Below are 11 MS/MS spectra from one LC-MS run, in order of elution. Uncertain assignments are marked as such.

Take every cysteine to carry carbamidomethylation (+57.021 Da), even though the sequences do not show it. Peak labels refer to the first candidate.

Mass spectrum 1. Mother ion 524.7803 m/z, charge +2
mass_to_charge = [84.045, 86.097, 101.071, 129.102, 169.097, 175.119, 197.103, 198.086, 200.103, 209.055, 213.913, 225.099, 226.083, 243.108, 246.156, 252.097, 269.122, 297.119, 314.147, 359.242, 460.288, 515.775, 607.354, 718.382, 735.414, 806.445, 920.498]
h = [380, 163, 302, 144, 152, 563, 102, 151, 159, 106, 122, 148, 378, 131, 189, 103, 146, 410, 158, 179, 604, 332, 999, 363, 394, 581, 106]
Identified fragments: imm Q-NH3 = 84.05, imm L/I = 86.10, a1 = 101.07, y1 = 175.12, int. AQ = 200.10, b2-H2O = 225.10, b2-NH3 = 226.08, b2 = 243.11, y2 = 246.16, b3-NH3 = 297.12, b3 = 314.15, y3 = 359.24, y4 = 460.29, parent-H2O++ = 515.78, y5 = 607.35, y6-NH3 = 718.38, y6 = 735.41, y7 = 806.45, y8 = 920.50
Likeliest peptide: QNAQFTLAR
Confidence: firm
PTMs: none; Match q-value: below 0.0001; Residues the ladder does not order: none

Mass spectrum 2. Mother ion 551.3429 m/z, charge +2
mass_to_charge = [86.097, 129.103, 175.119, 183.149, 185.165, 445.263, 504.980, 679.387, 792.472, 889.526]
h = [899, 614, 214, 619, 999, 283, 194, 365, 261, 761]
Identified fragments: imm L/I = 86.10, y1-H2O = 129.10, a2 = 185.17, y8++ = 445.26, y6 = 679.39, y7 = 792.47, y8 = 889.53
Likeliest peptide: VIPLGVYGRK
Confidence: good
PTMs: none; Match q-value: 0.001; Residues the ladder does not order: V1-I2, G5-K10

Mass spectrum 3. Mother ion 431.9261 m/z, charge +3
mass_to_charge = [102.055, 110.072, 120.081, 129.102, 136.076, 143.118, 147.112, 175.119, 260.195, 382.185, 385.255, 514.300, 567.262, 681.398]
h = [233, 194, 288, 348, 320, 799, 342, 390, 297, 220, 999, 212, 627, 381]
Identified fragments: imm E = 102.06, a2 = 143.12, y1 = 175.12, y3 = 385.26, y4 = 514.30, b7 = 681.40
Likeliest peptide: GIARPSVVEPLR
Confidence: good
PTMs: none; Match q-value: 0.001; Residues the ladder does not order: G1-V7, P10-L11

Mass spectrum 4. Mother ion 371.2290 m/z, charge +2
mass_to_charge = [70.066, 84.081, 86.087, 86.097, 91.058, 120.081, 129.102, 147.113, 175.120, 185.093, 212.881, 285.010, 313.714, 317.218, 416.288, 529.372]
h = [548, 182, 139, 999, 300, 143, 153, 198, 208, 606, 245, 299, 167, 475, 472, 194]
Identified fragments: imm P = 70.07, imm K-NH3 = 84.08, imm L/I = 86.10, y1-H2O = 129.10, y1 = 147.11, a2 = 185.09, y6++ = 313.71, y3 = 317.22, y4 = 416.29, y5 = 529.37
Likeliest peptide: DPLVGLK
Confidence: firm
PTMs: none; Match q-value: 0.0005; Residues the ladder does not order: G5-L6

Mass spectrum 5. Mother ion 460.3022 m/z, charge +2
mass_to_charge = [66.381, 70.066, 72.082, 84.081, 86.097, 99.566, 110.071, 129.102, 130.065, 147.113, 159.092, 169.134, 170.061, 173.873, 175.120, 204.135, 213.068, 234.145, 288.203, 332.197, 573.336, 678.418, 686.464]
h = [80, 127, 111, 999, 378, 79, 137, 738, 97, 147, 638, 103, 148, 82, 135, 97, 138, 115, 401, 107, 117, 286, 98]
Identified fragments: imm K-NH3 = 84.08, imm L/I = 86.10, y1-H2O = 129.10, y1 = 147.11, y2 = 234.15, y6 = 678.42, b6 = 686.46
Likeliest peptide: KLALFLSK
Confidence: good
PTMs: none; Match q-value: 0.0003; Residues the ladder does not order: K1-L2, A3-L6

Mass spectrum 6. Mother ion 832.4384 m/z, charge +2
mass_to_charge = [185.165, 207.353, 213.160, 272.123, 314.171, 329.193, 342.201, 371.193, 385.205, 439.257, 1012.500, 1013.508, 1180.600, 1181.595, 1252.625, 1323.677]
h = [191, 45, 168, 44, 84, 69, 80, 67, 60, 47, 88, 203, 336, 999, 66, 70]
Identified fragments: a2 = 185.17, b2 = 213.16, int. EAA = 272.12, int. LEA = 314.17, y3 = 329.19, b3 = 342.20, int. LEAA = 385.21, y10 = 1012.50, y12 = 1180.60
Likeliest peptide: VLEAAPAPDAESLAPGR
Confidence: good
PTMs: none; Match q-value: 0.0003; Protein match: Methionyl-tRNA formyltransferase (fmt, A0AAD3X869); Residues the ladder does not order: V1-L2, P6-A7, P8-A14, P15-R17

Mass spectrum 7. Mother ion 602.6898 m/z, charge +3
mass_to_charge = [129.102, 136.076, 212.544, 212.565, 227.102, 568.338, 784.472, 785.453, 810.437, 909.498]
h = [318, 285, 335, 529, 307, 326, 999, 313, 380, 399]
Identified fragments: int. PE = 227.10, y7 = 784.47, b8 = 810.44, b9 = 909.50
Likeliest peptide: KAGDVIPEVLGPVVEKR
Confidence: tentative

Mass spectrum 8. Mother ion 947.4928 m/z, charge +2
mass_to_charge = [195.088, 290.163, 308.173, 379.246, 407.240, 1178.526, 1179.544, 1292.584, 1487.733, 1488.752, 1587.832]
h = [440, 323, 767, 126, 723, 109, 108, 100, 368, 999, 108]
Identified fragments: b2 = 195.09, b3-H2O = 290.16, b3 = 308.17, a4 = 379.25, b4 = 407.24, y11 = 1178.53, y14 = 1487.73
Likeliest peptide: HGLVPVICVGETAGDLEK
Confidence: tentative

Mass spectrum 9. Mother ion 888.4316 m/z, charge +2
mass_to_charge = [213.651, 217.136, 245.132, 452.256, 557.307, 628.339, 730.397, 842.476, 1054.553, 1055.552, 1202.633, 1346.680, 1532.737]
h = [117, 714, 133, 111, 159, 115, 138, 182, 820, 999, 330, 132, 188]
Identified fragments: a2 = 217.14, b2 = 245.13, y5 = 557.31, y6 = 628.34, y8 = 842.48, y10 = 1054.55, y10 isotope = 1055.55
Likeliest peptide: MIADGSFPDLTAPTSPR
Confidence: good
PTMs: none; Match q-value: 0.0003; Residues the ladder does not order: M1-I2, A3-F7, P8-D9, L10-T11, P13-R17

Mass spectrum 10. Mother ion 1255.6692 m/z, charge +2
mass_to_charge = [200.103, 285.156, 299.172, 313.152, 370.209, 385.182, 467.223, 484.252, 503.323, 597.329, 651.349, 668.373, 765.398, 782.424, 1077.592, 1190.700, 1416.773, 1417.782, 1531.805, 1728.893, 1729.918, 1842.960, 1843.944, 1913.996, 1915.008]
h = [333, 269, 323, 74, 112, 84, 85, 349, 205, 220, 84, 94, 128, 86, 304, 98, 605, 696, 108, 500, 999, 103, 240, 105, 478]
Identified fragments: b2 = 200.10, int. VNA = 285.16, b3 = 299.17, int. NPT = 313.15, int. NAIA = 370.21, b5-NH3 = 467.22, b5 = 484.25, y5 = 503.32, b6 = 597.33, b7-NH3 = 651.35, b7 = 668.37, b8-NH3 = 765.40, b8 = 782.42, y10 = 1077.59, y13 = 1416.77, y13 isotope = 1417.78, y17 = 1842.96, y18 = 1914.00
Likeliest peptide: AQVNAIANPTNPEIGEQFLGTVVK
Confidence: good
PTMs: none; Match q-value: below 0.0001; Protein match: Polyribonucleotide nucleotidyltransferase (pnp, A0AAJ5SH08); Residues the ladder does not order: A1-Q2, N4-A5, P9-N11, P12-I14, G15-L19, G20-K24

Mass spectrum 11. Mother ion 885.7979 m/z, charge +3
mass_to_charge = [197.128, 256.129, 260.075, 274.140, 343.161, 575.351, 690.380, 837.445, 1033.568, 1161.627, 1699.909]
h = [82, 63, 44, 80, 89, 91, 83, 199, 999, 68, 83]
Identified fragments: int. PV = 197.13, b3-H2O = 256.13, b3 = 274.14, b4-H2O = 343.16, y5 = 575.35, y6 = 690.38, y7 = 837.45, y9 = 1033.57, y10 = 1161.63
Likeliest peptide: TATSPVDFHPLAASVQPVFDTVLSR
Confidence: good
PTMs: none; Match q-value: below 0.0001; Protein match: NADP-specific glutamate dehydrogenase (gdhA, A0ACD4B3I3); Residues the ladder does not order: T1-T3, S4-V15, P17-V18, T21-R25

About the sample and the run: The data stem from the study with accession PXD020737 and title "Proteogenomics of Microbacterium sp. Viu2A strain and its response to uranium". The analysed material came from Microbacterium sp. Conditions of this sample: strain: Viu2A. Digestion protease: trypsin. Mass spectrometer: Q Exactive HF.